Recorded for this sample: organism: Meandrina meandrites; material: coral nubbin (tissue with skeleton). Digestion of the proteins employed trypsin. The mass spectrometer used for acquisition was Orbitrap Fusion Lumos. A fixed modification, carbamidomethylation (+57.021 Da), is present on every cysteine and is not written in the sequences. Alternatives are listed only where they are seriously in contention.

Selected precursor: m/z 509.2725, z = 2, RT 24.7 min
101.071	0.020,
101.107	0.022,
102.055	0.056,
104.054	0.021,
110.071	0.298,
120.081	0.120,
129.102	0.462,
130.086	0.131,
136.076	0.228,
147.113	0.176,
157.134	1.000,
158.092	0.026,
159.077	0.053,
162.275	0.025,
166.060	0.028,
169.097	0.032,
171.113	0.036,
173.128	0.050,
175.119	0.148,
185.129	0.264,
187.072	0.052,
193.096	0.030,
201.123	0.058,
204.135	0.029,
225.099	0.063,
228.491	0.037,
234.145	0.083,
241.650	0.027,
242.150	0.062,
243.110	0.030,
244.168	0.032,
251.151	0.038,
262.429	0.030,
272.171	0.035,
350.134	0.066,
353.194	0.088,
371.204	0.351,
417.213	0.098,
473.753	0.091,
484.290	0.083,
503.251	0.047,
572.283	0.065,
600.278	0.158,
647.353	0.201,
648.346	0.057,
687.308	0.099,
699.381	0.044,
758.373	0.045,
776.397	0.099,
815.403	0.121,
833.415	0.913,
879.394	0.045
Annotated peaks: {"Imm-K": 101.107, "Imm-H": 110.071, "y1-H2O": 129.102, "y1-NH3": 130.086, "Imm-Y": 136.076, "y1": 147.113, "a2": 157.134, "internal AD-CO": 159.077, "b2": 185.129, "internal AD": 187.072, "internal HS": 225.099, "y2": 234.145, "internal LH": 251.151, "internal ADY": 350.134, "y3-H2O": 353.194, "y3": 371.204, "y7 2+": 417.213, "y8 2+": 473.753, "y4": 484.290, "y5": 647.353, "y7-H2O": 815.403, "y7": 833.415}
Top candidate: ALADYLHSK, probability 0.99
Calculated mass: 1016.5291 Da; Error: +1.3 ppm; Bond coverage: 7 of 8; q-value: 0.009; Order not fixed by the main ion series: A3-D4